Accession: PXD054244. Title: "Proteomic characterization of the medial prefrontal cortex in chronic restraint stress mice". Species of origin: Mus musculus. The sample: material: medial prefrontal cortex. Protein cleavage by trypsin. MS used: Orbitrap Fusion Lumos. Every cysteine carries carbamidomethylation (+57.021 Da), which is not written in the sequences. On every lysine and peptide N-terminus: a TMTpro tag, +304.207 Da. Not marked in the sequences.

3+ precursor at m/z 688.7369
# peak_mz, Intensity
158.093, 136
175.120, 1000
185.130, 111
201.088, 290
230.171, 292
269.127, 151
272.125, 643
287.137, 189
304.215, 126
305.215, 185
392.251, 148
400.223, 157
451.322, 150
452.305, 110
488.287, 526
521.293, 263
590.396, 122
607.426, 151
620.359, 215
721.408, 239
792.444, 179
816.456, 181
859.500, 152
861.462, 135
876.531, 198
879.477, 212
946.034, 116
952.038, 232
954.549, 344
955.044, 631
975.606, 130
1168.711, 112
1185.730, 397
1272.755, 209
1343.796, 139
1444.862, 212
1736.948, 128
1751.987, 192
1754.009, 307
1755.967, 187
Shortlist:
* SEVTASPLVGPDRK - near certain
Molecular formula: C78[13C]14H156N20[15N]4O28
Calculated monoisotopic mass: 2063.1872 Da
Mass error: +0.8 ppm
Explained intensity: 38%
Bond coverage: 10 of 13
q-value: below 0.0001
Species: Mus musculus
Neutral mass: 2063.189 Da
Matched peaks: y8+ 1185.730, b2+ 521.293, b4+ 721.408, b3+ 620.359, y11+ 1444.862, b6+ 879.477, y9+ 1272.755, y5+ 876.531, whole tag 305.215, b5+ 792.444, y5-NH3+ 859.500, y2+ 607.426, y1+ 451.322, b1+ 392.251, y10+ 1343.796, b6-H2O+ 861.462, y6+ 975.606, y2++ 304.215, y2-NH3+ 590.396, y8-NH3+ 1168.711